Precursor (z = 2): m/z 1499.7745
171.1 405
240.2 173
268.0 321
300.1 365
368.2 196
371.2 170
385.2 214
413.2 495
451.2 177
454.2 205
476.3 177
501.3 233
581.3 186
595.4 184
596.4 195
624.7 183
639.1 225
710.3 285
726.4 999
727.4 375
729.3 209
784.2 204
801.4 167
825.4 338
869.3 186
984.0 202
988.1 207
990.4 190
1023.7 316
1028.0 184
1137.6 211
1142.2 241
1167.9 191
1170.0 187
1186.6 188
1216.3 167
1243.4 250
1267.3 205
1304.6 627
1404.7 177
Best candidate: AVEIPAVGGDTIWANTVTAYQDMPIPLR
P(correct): 90%
Modified residues: none
Monoisotopic mass: 2997.5270 Da
Error: +2.5 ppm
Residues whose order the peaks leave open: A1-V2, P5-A6, V7-V17, T18-D22, P24-I25, P26-R28
Fragment ions:
171.1 405 b2
240.2 173 ?
268.0 321 ?
300.1 365 b3
368.2 196 y3-NH3
371.2 170 ?
385.2 214 y3
413.2 495 b4
451.2 177 ?
454.2 205 ?
476.3 177 ?
501.3 233 ?
581.3 186 b6
595.4 184 y5
596.4 195 ?
624.7 183 ?
639.1 225 ?
710.3 285 ?
726.4 999 y6
727.4 375 y6 isotope
729.3 209 ?
784.2 204 ?
801.4 167 ?
825.4 338 ?
869.3 186 ?
984.0 202 ?
988.1 207 ?
990.4 190 ?
1023.7 316 ?
1028.0 184 ?
1137.6 211 ?
1142.2 241 ?
1167.9 191 ?
1170.0 187 ?
1186.6 188 y10-NH3
1216.3 167 ?
1243.4 250 ?
1267.3 205 ?
1304.6 627 y11
1404.7 177 ?

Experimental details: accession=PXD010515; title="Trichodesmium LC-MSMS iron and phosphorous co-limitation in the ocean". Species sampled: Trichodesmium erythraeum IMS101. Sample details: strain: IMS101. enzyme=trypsin. The instrument was Orbitrap Fusion. Fragment m/z values are accurate only to about 0.5.